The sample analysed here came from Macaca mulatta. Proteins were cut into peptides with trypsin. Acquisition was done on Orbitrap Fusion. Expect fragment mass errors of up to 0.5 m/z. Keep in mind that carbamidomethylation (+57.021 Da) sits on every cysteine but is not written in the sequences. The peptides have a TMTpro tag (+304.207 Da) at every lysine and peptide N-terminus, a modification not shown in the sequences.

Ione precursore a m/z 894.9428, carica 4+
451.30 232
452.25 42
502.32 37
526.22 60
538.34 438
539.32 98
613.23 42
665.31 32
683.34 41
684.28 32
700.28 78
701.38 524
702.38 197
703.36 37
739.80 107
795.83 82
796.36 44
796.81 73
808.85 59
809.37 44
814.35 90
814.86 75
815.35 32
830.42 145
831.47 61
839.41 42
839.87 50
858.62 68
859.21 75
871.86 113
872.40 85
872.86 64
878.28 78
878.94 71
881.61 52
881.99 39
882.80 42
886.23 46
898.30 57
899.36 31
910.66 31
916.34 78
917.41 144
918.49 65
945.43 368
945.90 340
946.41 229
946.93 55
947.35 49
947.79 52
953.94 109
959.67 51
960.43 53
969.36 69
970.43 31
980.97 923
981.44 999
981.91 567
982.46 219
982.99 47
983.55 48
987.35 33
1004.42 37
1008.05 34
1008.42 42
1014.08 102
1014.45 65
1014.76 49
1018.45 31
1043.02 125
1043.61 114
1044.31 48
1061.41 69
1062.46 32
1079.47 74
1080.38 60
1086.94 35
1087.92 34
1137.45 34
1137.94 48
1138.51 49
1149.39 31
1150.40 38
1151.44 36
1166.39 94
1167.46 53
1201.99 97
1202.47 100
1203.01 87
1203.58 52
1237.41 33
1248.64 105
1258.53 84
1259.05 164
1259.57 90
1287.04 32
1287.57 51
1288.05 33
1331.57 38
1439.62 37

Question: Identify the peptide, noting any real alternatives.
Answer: MQWGQIVDHDLDFAPDTELGSSEYSK
Confidence in the match: 0.99
Lower-ranked matches: none found

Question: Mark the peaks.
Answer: {"y1 +K": 451.30, "y2 +S": 538.34, "y3 +Y": 701.38, "y4 +E": 830.42, "y5 +S": 917.41, "y6 +S": 1004.42, "y7 +G": 1061.41, "b11++": 814.35, "b12++ +D": 871.86, "b13++ +F": 945.43, "b14++ +A": 981.44, "b16++ +PD": 1086.94, "b18++ +TE": 1202.47, "b19++ +L": 1259.05, "b20++ +G": 1287.04, "y3-H2O": 683.34, "y1 13C": 452.25, "y2 13C": 539.32, "y3 13C": 702.38, "y4 13C": 831.47, "y5 13C": 918.49, "y7 13C": 1062.46}

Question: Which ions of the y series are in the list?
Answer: y1, y2, y3, y4, y5, y6 and y7.